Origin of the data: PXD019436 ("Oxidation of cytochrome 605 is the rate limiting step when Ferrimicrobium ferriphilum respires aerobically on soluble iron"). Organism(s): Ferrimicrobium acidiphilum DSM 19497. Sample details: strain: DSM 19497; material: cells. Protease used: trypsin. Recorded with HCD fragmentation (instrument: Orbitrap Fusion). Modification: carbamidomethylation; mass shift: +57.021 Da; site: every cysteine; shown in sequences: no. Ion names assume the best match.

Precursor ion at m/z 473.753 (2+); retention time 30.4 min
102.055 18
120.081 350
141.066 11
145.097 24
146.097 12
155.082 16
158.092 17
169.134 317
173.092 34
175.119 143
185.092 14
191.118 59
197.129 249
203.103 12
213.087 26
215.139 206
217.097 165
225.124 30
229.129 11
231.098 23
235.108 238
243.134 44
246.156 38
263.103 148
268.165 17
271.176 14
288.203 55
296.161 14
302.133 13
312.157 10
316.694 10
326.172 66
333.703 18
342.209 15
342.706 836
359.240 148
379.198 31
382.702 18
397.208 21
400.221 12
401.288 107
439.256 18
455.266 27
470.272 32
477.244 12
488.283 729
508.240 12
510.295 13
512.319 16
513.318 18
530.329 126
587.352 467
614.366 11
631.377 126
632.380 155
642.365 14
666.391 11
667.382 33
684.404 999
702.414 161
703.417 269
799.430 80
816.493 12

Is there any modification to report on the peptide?
Nope.

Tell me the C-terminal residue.
It is arginine (R).

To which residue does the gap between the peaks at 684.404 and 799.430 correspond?
The spacing comes out at 115.026. That corresponds to aspartate (D), residue mass 115.027.

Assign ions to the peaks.
mz,ion
684.404,y6
342.706,y6++
488.283,y4
587.352,y5
120.081,immonium F
169.134,internal PV-CO
197.129,internal PV
235.108,a2
263.103,b2
359.240,y3
175.119,y1
799.430,y7
326.172,internal PVE
246.156,y2
667.382,y6-NH3
470.272,y4-H2O
213.087,internal DP
439.256,internal PVEL
102.055,immonium E
333.703,y6-H2O++
158.092,y1-NH3
185.092,internal DP-CO
510.295,internal PVELA
400.221,y7++
666.391,y6-H2O
229.129,y2-NH3
312.157,internal DPV

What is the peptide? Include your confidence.
FDPVELAR (confidence 0.99)
Probably co-isolated: ELATELLR (2+, m/z 472.77): b2 243.134, y2 288.203, y3 401.288, y4 530.329, y5 631.377, y6 702.414